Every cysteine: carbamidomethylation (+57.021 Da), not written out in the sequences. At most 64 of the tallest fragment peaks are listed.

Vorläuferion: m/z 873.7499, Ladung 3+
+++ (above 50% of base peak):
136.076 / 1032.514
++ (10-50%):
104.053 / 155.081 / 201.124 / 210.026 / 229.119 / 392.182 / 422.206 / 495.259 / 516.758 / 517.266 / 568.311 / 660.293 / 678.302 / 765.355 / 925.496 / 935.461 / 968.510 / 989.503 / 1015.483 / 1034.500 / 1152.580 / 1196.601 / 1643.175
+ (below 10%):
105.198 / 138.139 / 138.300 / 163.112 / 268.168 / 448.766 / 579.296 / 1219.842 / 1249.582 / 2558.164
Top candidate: DLYANTVLSGGTTMYPGIADR[Deamidated]M[Oxidation]QK - 40%; or none of these - 60%
Peaks accounted for:
* 422.206 = y3
* 579.296 = y4
* 765.355 = y6
* 935.461 = y8
* 1032.514 = y9
* 516.758 = y9++
* 229.119 = b2
* 392.182 = b3
* 678.302 = b6
* 1034.500 = b10
* 968.510 = y9-CH4SO
* 1015.483 = y9-NH3
* 660.293 = b6-H2O
* 201.124 = a2
* 155.081 = int. PG
* 104.053 = M immonium
* 136.076 = Y immonium

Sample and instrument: The peptides come from proteins digested with trypsin. Mass spectrometer Q Exactive, fragmentation HCD.